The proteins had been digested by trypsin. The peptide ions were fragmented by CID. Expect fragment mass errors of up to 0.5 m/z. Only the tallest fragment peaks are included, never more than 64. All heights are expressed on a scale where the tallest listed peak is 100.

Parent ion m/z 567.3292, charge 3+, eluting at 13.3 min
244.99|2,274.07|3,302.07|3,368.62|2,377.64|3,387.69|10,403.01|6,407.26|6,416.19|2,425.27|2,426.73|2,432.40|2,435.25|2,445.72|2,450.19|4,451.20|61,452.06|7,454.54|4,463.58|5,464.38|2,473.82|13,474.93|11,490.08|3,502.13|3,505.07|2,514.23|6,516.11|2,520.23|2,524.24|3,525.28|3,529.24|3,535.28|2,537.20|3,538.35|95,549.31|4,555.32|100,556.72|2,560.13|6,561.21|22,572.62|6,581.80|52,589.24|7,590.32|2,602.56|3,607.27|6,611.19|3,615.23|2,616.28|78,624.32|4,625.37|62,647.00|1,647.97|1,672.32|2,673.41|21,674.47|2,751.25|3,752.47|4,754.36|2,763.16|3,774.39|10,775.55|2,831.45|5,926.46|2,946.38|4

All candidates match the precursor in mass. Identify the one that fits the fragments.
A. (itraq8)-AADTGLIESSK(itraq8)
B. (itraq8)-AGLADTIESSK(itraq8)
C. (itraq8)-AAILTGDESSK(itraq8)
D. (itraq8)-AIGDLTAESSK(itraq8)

Best fit: C
b and y ions with a match: 6 for A, 6 for B, 14 for C and 10 for D.

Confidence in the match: 0.99
Interpreted peaks: 387.69: b5^2+ | 451.20: y1 | 452.06: y1 M+1 | 473.82: b7^2+ | 514.23: y7^2+ | 538.35: y2 or b8^2+ | 561.21: precursor-H2O^3+ | 581.80: b9^2+ | 607.27: y3-H2O | 616.28: b10-H2O^2+ | 625.37: y3 | 673.41: b4 | 674.47: b4 M+1 | 774.39: b5 | 775.55: b5 M+1 | 831.45: b6 | 946.38: b7